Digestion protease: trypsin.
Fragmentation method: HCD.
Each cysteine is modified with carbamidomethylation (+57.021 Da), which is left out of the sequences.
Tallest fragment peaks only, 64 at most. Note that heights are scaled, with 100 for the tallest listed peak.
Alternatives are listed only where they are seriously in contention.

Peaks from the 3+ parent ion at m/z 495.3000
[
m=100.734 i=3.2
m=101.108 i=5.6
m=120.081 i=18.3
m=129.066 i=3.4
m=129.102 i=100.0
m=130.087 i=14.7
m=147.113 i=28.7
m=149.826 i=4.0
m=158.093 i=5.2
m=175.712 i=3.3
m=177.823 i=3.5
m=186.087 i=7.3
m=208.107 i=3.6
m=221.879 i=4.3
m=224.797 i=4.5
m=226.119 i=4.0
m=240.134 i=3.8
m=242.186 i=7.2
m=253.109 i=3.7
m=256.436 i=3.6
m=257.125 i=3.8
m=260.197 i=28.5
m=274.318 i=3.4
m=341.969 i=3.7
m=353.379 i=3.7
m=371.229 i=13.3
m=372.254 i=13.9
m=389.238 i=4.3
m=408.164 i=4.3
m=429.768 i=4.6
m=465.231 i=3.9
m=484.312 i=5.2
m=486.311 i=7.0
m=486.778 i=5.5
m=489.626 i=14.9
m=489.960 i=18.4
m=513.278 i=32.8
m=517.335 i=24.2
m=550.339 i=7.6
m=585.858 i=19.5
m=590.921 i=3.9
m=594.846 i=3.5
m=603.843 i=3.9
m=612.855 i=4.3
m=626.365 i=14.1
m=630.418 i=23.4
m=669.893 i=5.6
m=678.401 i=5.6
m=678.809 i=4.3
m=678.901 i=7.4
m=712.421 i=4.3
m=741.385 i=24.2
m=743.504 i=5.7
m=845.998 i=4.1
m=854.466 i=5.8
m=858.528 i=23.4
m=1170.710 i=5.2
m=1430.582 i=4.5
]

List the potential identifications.
KNAAGALDLLKELK (0.99)

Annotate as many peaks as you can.
101.108 [a1], 129.066 [int(AG)], 129.102 [y1-H2O], 130.087 [y1-NH3], 147.113 [y1], 158.093 [int(NA-CO)], 186.087 [int(NA)], 226.119 [b2-NH3], 242.186 [y2-H2O], 257.125 [int(NAA)], 260.197 [y2], 371.229 [y3-H2O], 372.254 [y6^2], 389.238 [y3], 429.768 [y7^2], 484.312 [int(LLKE)], 486.311 [y8^2], 489.626 [parent-NH3^3], 489.960 [parent-NH3^3 M+1], 513.278 [b6], 517.335 [y4], 550.339 [y10^2], 585.858 [y11^2], 603.843 [b12-H2O^2], 612.855 [b12^2], 626.365 [b7], 630.418 [y5], 678.401 [y13^2], 678.901 [y13^2 M+1], 741.385 [b8], 743.504 [y6], 854.466 [b9], 858.528 [y7], 1170.710 [y11]

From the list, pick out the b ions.
b6, b7, b8, b9 and b12.

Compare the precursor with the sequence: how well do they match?
Calculated m/z: 495.2996; error: +0.8 ppm.